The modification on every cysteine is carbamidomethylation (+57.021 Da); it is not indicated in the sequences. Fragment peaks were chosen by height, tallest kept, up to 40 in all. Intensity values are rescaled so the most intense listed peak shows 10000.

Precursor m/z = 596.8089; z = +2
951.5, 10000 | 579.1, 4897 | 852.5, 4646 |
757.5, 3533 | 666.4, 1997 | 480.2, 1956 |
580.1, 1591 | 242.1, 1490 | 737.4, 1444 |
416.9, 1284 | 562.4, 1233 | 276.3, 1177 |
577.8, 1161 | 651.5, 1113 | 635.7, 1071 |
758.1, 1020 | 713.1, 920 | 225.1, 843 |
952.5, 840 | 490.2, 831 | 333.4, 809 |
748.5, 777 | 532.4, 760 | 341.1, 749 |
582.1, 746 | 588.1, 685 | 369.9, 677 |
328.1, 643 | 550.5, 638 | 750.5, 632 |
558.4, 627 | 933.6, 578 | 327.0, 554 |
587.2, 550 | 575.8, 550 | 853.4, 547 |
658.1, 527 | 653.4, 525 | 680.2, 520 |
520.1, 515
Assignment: LQVDAWFGTR
Reliability: very strong, 99%
Modified residues: none; Formula: C55H81N15O15; Calculated mass: 1191.6037 Da; Precursor error: -0.3 ppm; Matched intensity: 49%; Bonds covered: 6 of 9; Stretches of unproven order: L1-Q2, F7-G8, T9-R10
Fragment matches:
276.3  y2 +TR
480.2  y4 +FG
666.4  y5 +W
737.4  y6 +A
852.5  y7 +D
951.5  y8 +V
242.1  b2 +LQ
341.1  b3 +V
933.6  y8-H2O
225.1  b2-NH3
333.4  y3 or y5++
853.4  y7 M+1
952.5  y8 M+1

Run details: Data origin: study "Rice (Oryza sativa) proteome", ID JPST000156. This one is from Oryza sativa. Sample details: material: undifferentiated cultured cells; extract: tryptic digest. Digestion protease: trypsin. MS used: LTQ Orbitrap. Expect fragment mass errors of up to 0.5 m/z.